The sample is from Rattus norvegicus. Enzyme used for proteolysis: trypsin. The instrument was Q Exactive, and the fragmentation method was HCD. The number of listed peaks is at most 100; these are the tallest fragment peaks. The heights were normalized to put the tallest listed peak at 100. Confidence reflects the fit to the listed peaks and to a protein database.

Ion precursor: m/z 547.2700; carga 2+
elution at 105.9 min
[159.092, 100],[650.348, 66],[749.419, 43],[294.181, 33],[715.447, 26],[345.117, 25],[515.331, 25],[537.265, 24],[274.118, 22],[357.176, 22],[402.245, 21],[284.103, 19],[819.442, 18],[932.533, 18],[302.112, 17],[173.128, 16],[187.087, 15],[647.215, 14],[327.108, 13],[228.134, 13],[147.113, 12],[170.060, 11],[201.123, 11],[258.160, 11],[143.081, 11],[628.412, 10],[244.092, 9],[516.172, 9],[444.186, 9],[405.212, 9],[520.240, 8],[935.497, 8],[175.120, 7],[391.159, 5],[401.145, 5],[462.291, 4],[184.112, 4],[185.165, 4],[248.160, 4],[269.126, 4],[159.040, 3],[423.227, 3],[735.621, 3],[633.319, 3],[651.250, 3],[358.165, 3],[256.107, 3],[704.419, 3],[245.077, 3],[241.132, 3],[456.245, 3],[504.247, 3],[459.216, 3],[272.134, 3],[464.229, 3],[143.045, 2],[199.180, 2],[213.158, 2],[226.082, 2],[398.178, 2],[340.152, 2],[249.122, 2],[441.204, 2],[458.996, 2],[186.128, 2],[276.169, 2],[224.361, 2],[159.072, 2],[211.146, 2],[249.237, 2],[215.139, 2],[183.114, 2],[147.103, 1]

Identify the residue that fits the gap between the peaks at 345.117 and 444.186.
A gap of 99.069 fits valine (V), residue mass 99.068.

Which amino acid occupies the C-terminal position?
Lysine (K).

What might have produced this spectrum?
(+43.01)-DWVLNEFK
Posterior probability: 85%

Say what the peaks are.
147.113 y1+; 294.181 y2+; 423.227 y3+; 537.265 y4+; 650.348 y5+; 749.419 y6+; 935.497 y7+; 159.040 b1+; 345.117 b2+; 444.186 b3+; 276.169 y2-H2O+; 405.212 y3-H2O+; 520.240 y4-NH3+; 633.319 y5-NH3+; 327.108 b2-H2O+; 185.165 internal-VL-CO; 213.158 internal-VL; 226.082 internal-NE-H2O; 228.134 internal-LN; 244.092 internal-NE; 357.176 internal-LNE; 391.159 internal-NEF; 456.245 internal-VLNE; 504.247 internal-LNEF; 159.092 immonium W

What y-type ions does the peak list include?
y1, y2, y3, y4, y5, y6 and y7.

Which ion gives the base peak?
The ion observed at m/z 159.092 is immonium W. It represents the immonium ion of tryptophan.

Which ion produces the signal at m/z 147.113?
The peak at m/z 147.113 is y1+: the last residue (K), charge 1+.